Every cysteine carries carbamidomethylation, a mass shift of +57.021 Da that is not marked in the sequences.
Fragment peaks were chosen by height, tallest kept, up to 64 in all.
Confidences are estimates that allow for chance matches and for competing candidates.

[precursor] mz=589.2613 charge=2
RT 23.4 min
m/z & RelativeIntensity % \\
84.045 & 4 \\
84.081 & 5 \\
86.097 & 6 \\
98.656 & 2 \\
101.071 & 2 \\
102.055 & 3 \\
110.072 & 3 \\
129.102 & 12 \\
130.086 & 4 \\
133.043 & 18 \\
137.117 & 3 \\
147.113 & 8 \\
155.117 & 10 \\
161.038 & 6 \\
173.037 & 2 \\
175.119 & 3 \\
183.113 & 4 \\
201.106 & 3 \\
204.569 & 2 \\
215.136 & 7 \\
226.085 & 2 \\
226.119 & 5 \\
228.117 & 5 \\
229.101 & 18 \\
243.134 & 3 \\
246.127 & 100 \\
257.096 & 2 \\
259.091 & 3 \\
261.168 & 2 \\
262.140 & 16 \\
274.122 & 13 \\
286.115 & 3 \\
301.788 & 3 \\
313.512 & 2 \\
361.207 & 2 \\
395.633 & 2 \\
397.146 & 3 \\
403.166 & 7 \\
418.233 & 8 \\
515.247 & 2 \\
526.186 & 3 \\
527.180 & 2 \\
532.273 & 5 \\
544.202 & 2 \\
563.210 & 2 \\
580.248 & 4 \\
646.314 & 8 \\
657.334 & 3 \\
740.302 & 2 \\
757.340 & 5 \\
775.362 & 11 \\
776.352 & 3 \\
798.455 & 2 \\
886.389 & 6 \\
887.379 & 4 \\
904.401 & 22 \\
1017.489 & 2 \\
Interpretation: CLEENNGVDK - moderate, 80%; else CIEENNGVDK - very weak, 15%
These differ only by I and L, which have the same mass.
Measured neutral mass: 1176.508 Da
Explained peaks for the leading candidate: imm. E-H2O (84.045); imm. K-NH3 (84.081); imm. L/I (86.097); imm. E (102.055); y1-H2O (129.102); y1-NH3 (130.086); a1 (133.043); y1 (147.113); int. LE (243.134); a2 (246.127); int. EE (259.091); y2 (262.140); b2 (274.122); int. NNG (286.115); y3 (361.207); b3 (403.166); y4 (418.233); y5-NH3 (515.247); y5 (532.273); parent-H2O++ (580.248); y6 (646.314); y7-H2O (757.340); y7 (775.362); y8-H2O (886.389); y8-NH3 (887.379); y8 (904.401); y9 (1017.489)

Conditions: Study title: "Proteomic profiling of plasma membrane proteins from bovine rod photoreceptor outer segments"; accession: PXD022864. The study's record names Bos taurus and Mus musculus. Conditions of this sample: material: retina serial section; section number: 6. For digestion, trypsin was used. MS/MS on Q Exactive HF, fragmentation by HCD.